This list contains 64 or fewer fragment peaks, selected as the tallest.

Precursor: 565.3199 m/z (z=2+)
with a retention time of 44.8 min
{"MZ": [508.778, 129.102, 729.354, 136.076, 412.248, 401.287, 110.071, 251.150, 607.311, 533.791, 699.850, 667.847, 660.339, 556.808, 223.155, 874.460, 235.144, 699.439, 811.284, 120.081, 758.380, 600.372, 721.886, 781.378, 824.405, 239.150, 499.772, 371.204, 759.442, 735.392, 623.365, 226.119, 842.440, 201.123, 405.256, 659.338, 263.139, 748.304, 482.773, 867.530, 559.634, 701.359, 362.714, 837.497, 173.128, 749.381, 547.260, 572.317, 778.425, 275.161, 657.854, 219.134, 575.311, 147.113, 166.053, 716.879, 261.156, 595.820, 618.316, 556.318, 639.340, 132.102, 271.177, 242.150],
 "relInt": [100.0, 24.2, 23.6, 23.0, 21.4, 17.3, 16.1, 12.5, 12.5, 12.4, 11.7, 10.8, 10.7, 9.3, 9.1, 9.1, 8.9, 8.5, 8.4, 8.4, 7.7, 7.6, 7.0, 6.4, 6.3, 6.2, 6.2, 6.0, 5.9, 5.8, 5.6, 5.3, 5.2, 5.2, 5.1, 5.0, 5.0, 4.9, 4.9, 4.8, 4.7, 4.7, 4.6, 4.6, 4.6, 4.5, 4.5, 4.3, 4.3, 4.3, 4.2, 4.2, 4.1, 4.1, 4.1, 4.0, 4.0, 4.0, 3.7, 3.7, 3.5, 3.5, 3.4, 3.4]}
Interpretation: VRDQTELRL
Confidence in the match: confident
Other possibilities: -
Mods: none
Calculated mass: 1128.6251 Da
Error: +0.1 ppm
Cleavages seen: 5 of 8
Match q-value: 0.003
Organism: Homo sapiens
Measured neutral mass: 1128.625 Da
Order taken from the database: V1-R2, Q4-E6
Ions assigned: y1 = 132.102; b2-NH3 = 239.150; y2-NH3 = 271.177; b3 = 371.204; y3 = 401.287; b8++ = 499.772; parent-H2O++ = 556.318; parent-NH3++ = 556.808; a6 = 701.359; b6 = 729.354; y6 = 759.442; b7 = 842.440; y7 = 874.460

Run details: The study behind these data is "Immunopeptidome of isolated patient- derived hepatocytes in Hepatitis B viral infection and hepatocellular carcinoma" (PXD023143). Organism(s): Homo sapiens. Recorded for this sample: extract: HLA-I bound peptides (immunoprecipitation). No enzymatic digestion preceded the measurement of these peptides. Spectra were recorded on Orbitrap Fusion Lumos using HCD fragmentation.